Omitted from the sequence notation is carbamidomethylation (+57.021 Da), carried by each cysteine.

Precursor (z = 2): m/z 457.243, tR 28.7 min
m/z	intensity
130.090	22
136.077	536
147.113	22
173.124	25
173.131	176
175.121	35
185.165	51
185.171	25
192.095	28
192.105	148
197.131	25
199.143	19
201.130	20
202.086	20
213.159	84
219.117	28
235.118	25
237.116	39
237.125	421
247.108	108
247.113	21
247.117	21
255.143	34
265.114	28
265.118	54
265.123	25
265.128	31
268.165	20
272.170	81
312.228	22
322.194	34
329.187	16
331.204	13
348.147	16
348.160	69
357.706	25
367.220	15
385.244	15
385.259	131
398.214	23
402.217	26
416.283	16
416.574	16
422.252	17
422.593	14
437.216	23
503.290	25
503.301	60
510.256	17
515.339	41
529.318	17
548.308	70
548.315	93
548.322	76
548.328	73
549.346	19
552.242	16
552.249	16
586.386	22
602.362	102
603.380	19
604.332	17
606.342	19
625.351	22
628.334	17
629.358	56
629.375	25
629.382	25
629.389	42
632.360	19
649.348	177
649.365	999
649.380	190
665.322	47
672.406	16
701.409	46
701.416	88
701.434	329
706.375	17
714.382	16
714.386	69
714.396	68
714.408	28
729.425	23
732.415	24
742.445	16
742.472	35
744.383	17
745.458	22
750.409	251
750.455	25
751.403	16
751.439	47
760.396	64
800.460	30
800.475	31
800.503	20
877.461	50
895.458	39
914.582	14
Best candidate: YTTYLPR - confident
PTMs: none
Backbone bonds with an ion: 6 of 6
Organism: Pan troglodytes
Residues whose order the peaks leave open: none
Identified fragments: y1 175.12, y2 272.17, y3 385.26, y4 548.32, y5 649.37, y6 750.41, b2 265.12, y2-NH3 255.14, y6-H2O 732.42, b2-H2O 247.11, b3-H2O 348.16, a2 237.13, immonium Y 136.08

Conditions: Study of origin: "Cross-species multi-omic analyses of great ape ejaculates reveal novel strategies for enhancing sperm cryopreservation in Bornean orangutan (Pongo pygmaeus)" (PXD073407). The study's record names Pan troglodytes and Pongo pygmaeus. The sample: material: sperm cells. The proteins were cleaved with trypsin. Data were collected on Orbitrap Fusion.